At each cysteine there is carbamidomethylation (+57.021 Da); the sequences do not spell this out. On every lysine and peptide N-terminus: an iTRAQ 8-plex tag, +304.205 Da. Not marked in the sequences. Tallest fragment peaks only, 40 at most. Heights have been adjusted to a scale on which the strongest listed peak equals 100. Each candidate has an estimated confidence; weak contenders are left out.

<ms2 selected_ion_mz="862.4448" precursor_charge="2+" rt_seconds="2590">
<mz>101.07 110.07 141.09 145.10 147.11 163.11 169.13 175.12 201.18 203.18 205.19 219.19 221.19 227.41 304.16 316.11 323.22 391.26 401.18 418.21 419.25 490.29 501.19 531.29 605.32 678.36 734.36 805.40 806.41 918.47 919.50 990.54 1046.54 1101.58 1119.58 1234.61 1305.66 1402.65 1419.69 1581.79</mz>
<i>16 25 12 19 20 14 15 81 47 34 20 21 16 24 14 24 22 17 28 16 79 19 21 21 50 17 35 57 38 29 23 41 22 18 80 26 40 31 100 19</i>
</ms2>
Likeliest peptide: NADEAIQFINER
Confidence: near certain
Chemical formula: C67[13C]7H118N21[15N]O25 | Bonds covered: 11 of 11 | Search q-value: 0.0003 | Measured neutral mass: 1722.875 Da
Explained peaks: 175.12: y1; 304.16: y2; 418.21: y3; 531.29: y4; 678.36: y5; 806.41: y6; 919.50: y7; 990.54: y8; 1119.58: y9; 1234.61: y10; 1305.66: y11; 419.25: b1; 490.29: b2; 605.32: b3; 734.36: b4; 805.40: b5; 918.47: b6; 1046.54: b7; 401.18: y3-NH3; 1101.58: y9-H2O; 391.26: a1; 316.11: int(ADE); 101.07: imm Q

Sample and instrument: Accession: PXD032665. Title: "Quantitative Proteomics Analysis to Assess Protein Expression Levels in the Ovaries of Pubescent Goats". Sample species: Capra hircus. Protease used: trypsin. The instrument used was Q Exactive HF.